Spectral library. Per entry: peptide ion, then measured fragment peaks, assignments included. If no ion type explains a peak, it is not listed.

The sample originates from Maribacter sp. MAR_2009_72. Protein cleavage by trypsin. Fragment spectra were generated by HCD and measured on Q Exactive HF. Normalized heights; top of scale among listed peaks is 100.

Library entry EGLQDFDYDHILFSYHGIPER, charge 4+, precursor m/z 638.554
-----
175.119 (45) y1
187.071 (26) b2
282.145 (24) b3-H2O
299.171 (19) internal-GLQ
354.693 (55) y6++
401.214 (60) y3
553.272 (16) y9++
571.320 (100) y5
582.959 (23) y14+++
609.818 (28) y10++
621.299 (34) y15+++
666.358 (18) y11++
670.325 (40) y16+++
708.378 (39) y6
708.664 (34) y17+++
734.888 (18) y12++
792.406 (15) y13++
931.455 (18) y15++
958.475 (22) y8
1105.545 (23) y9
1218.629 (32) y10
-----
Posterior probability: 99%

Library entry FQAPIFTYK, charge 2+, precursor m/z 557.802
-----
84.045 (4) immonium Q-NH3
84.081 (5) immonium K-NH3
86.097 (62) immonium L/I
101.071 (3) immonium Q
120.081 (100) immonium F
129.103 (6) y1-H2O
130.086 (4) y1-NH3
136.076 (3) immonium Y
147.113 (8) y1
183.149 (14) internal-PI-CO
211.144 (12) internal-PI
248.139 (3) a2
259.108 (14) b2-NH3
276.134 (39) b2
310.176 (5) y2
347.171 (9) b3
358.213 (5) internal-PIF
384.719 (4) y6++
411.220 (9) y3
459.260 (4) internal-PIFT
475.260 (4) y8-H2O++
540.281 (4) b5-NH3
622.319 (4) internal-PIFTY
671.372 (3) y5
768.427 (24) y6
839.466 (29) y7
-----
Posterior probability: 99%

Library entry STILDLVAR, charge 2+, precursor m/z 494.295
-----
72.081 (12) immonium V
74.061 (2) immonium T
86.097 (100) immonium L/I
143.118 (2) internal-VA-CO
158.092 (2) y1-NH3
161.092 (12) a2
171.076 (8) b2-H2O
171.113 (1) internal-VA
175.119 (13) y1
187.144 (7) internal-TI-CO
189.087 (16) b2
197.129 (2) internal-TI-H2O
199.181 (10) internal-IL-CO
215.139 (5) internal-TI
227.175 (4) internal-IL
229.129 (2) y2-NH3
246.157 (6) y2
284.161 (23) b3-H2O
302.171 (6) b3
328.195 (1) y3-NH3
342.204 (5) internal-ILD
345.224 (6) y3
441.278 (1) y4-NH3
458.308 (23) y4
556.314 (1) y5-NH3
573.335 (41) y5
686.419 (46) y6
799.502 (15) y7
-----
Posterior probability: 99%

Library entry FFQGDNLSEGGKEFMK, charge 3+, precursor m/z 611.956
-----
129.102 (40) y1-H2O
130.086 (19) y1-NH3
147.113 (30) y1
217.081 (6) internal-SE
267.149 (100) a2
276.135 (12) internal-FQ
278.152 (13) y2
287.099 (13) internal-GDN
295.144 (20) b2
372.189 (8) internal-EGGK
398.706 (7) y7++
425.224 (12) y3
506.742 (8) y9++
554.262 (15) y4
620.307 (9) y11++
706.327 (25) y13++
739.374 (7) y6
761.351 (22) y14-H2O++
761.847 (36) y14-NH3++
770.357 (10) y14++
796.400 (37) y7
843.893 (6) y15++
907.432 (6) y8-H2O
925.443 (23) y8
1012.481 (69) y9
1125.566 (12) y10
-----
Posterior probability: 99%

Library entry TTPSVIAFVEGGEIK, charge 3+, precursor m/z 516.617
-----
120.081 (100) immonium F
129.102 (89) y1-H2O
130.087 (39) y1-NH3
147.113 (26) y1
175.104 (21) a2
185.092 (15) b2-H2O
203.102 (24) b2
244.094 (11) internal-EGG
260.197 (20) y2
266.150 (16) internal-PSV-H2O
284.161 (21) internal-PSV
373.135 (9) internal-EGGE
397.244 (12) internal-PSVI
446.264 (8) y4
468.280 (7) internal-PSVIA
503.284 (40) y5
614.316 (14) y6-H2O
632.322 (59) y6
731.398 (27) y7
878.454 (13) y8
949.501 (16) y9
-----
Posterior probability: 99%

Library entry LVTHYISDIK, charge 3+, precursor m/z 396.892
-----
84.081 (16) immonium K-NH3
86.097 (100) immonium L/I
110.071 (11) immonium H
129.102 (22) y1-H2O
130.086 (9) y1-NH3
136.075 (13) immonium Y
147.113 (19) y1
185.165 (10) a2
260.197 (19) y2
338.182 (2) internal-VTH
402.177 (4) internal-THY
438.234 (4) y7++
462.254 (3) y4
488.759 (3) y8++
501.245 (2) internal-VTHY
515.261 (3) internal-THYI
575.337 (3) y5
738.402 (7) y6
-----
Posterior probability: 99%